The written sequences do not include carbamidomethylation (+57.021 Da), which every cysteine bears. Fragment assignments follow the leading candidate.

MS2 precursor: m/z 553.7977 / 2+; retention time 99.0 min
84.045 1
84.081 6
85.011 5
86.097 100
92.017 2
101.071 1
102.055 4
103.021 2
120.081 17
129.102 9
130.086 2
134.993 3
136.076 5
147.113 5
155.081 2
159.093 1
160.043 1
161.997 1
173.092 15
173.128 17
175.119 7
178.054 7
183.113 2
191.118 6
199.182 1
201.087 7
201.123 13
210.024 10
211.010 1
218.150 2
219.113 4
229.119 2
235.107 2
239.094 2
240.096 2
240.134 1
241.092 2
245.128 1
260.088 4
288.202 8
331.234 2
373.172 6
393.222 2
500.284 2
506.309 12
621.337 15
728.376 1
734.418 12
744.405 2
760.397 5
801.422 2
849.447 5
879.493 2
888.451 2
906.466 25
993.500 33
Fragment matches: 175.12 y1, 393.22 y3, 506.31 y4, 621.34 y5, 734.42 y6, 849.45 y7, 906.47 y8, 993.50 y9, 201.12 b2, 373.17 b4, 888.45 y8-H2O, 183.11 b2-H2O, 240.13 b3-H2O, 173.13 a2, 191.12 int FA-CO, 219.11 int FA, 229.12 int DI, 260.09 int SGD, 86.10 imm. L/I, 120.08 imm. F
Proposed sequence: ISGDIDLFAR
Certainty: firm
PTMs: none
Formula: C49H79N13O16
Mass error: +3.7 ppm
Share of listed intensity explained: 69%
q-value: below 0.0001

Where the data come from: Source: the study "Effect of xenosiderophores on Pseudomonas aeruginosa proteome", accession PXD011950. Sample origin: Pseudomonas aeruginosa PAO1. Sample conditions: strain: PAO1; material: cell lysate; medium: iron-starvation medium. The digest was prepared with trypsin. Source instrument: Q Exactive.